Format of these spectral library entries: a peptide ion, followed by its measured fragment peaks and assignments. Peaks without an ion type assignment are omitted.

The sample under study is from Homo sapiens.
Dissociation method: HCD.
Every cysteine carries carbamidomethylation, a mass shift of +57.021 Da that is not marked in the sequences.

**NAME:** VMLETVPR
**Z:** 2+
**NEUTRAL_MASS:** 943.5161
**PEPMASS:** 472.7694
MZ | abundance | ion
175.120 | 274 | y1
203.123 | 5844 | a2
215.141 | 546 | internal-LE-CO
217.139 | 755 | internal-ML-CO
231.118 | 2717 | b2
243.136 | 604 | internal-LE
245.134 | 245 | internal-ML
255.147 | 878 | y2-NH3
272.174 | 989 | y2
348.707 | 323 | y6-H2O++
371.243 | 442 | y3
374.176 | 112 | internal-MLE
583.326 | 572 | y5-H2O
601.335 | 4877 | y5
696.406 | 351 | y6-H2O
714.419 | 9999 | y6
845.460 | 1769 | y7
Posterior probability: 99%

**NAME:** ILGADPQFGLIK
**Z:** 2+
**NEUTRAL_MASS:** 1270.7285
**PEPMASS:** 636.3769
MZ | abundance | ion
120.083 | 256 | imm. F
129.067 | 226 | internal-GA
129.103 | 503 | y1-H2O
130.088 | 238 | y1-NH3
147.114 | 678 | y1
171.114 | 790 | internal-LG
199.182 | 9442 | a2
226.121 | 892 | internal-PQ
227.177 | 3515 | b2
242.152 | 489 | internal-LGA
244.095 | 461 | internal-GAD
260.199 | 434 | y2
284.199 | 1681 | b3
327.242 | 367 | a4
355.238 | 281 | b4
357.180 | 1526 | internal-LGAD
373.190 | 385 | internal-PQF
373.286 | 235 | y3
401.748 | 1439 | y7++
430.213 | 283 | internal-PQFG
430.305 | 1084 | y4
431.266 | 110 | internal-FGLI
459.263 | 463 | y8++
470.264 | 593 | b5
543.298 | 859 | internal-PQFGL
577.376 | 1199 | y5
579.833 | 644 | y11++
656.381 | 940 | internal-PQFGLI
705.438 | 124 | y6
802.488 | 9999 | y7
899.472 | 806 | b9
917.518 | 1799 | y8
988.550 | 531 | y9
1045.576 | 8070 | y10
1158.657 | 1048 | y11
Posterior probability: 99%

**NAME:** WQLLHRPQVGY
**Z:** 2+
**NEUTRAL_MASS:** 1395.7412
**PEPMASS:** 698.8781
MZ | abundance | ion
110.072 | 319 | imm. H
136.076 | 338 | imm. Y
159.092 | 7309 | imm. W
182.081 | 654 | y1
199.180 | 848 | internal-LL-CO
226.118 | 1523 | internal-PQ
227.175 | 745 | internal-LL
239.102 | 634 | y2
242.150 | 316 | internal-QL
287.149 | 590 | a2
298.119 | 3537 | b2-NH3
315.145 | 8119 | b2
325.187 | 597 | internal-PQV
355.235 | 304 | internal-QLL
428.229 | 3862 | b3
520.339 | 274 | internal-LLHR
521.783 | 557 | b8-NH3++
530.295 | 1460 | b8++
541.316 | 341 | b4
541.810 | 1664 | y9++
563.284 | 2152 | y5
579.830 | 918 | b9++
597.329 | 1640 | y10-NH3++
605.841 | 764 | y10++
608.341 | 661 | b10++
678.371 | 733 | b5
690.364 | 5146 | prec-NH3++
719.383 | 4523 | y6
817.444 | 798 | b6-NH3
834.471 | 2201 | b6
839.420 | 278 | y7-NH3
856.443 | 9999 | y7
969.527 | 7284 | y8
1082.610 | 9936 | y9
1193.646 | 528 | y10-NH3
1194.642 | 554 | y10-NH3 isotope
1210.677 | 964 | y10
Posterior probability: 99%

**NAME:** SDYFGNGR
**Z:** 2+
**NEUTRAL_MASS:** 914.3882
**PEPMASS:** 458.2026
MZ | abundance | ion
112.087 | 268 | imm. R-NH3
120.081 | 1028 | imm. F
136.076 | 9999 | imm. Y
158.092 | 322 | y1-NH3
175.072 | 1151 | a2
175.119 | 882 | y1
203.067 | 1362 | b2
215.115 | 261 | y2-NH3
232.141 | 287 | y2
251.103 | 596 | internal-DY-CO
279.098 | 157 | internal-DY
283.144 | 1269 | internal-YF-CO
311.140 | 206 | internal-YF
329.157 | 243 | y3-NH3
346.184 | 348 | y3
348.120 | 167 | b3-H2O
366.130 | 474 | b3
385.194 | 105 | y4-H2O
386.178 | 382 | y4-NH3
403.205 | 6801 | y4
533.247 | 424 | y5-NH3
550.273 | 7533 | y5
696.311 | 289 | y6-NH3
713.336 | 3667 | y6
828.365 | 412 | y7
Posterior probability: 99%

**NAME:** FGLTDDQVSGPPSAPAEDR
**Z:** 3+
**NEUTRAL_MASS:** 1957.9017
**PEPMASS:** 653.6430
MZ | abundance | ion
120.081 | 915 | imm. F
127.087 | 626 | internal-GP-CO
155.082 | 601 | internal-GP
169.098 | 371 | internal-AP
175.120 | 1432 | y1
185.093 | 330 | internal-PS
205.098 | 530 | b2
215.140 | 375 | internal-LT
244.093 | 385 | internal-DQ
290.147 | 829 | y2
294.144 | 1803 | y5++
318.182 | 316 | b3
359.121 | 325 | internal-DDQ
419.231 | 316 | b4
421.705 | 1069 | y8++
460.170 | 426 | internal-TDDQ
470.232 | 6157 | y9++
490.229 | 869 | y4
534.258 | 461 | b5
570.254 | 429 | y5-NH3
587.281 | 7240 | y5
631.274 | 328 | b6-H2O
649.289 | 575 | b6
658.319 | 1525 | y6
745.350 | 2442 | y7
759.334 | 906 | b7-H2O
777.342 | 1755 | b7
824.386 | 603 | y8-H2O
842.403 | 9999 | y8
858.402 | 409 | b8-H2O
939.456 | 1706 | y9
996.478 | 1299 | y10
1002.460 | 953 | b10-H2O
1003.441 | 576 | b10-NH3
1020.466 | 1572 | b10
1083.509 | 1543 | y11
Posterior probability: 99%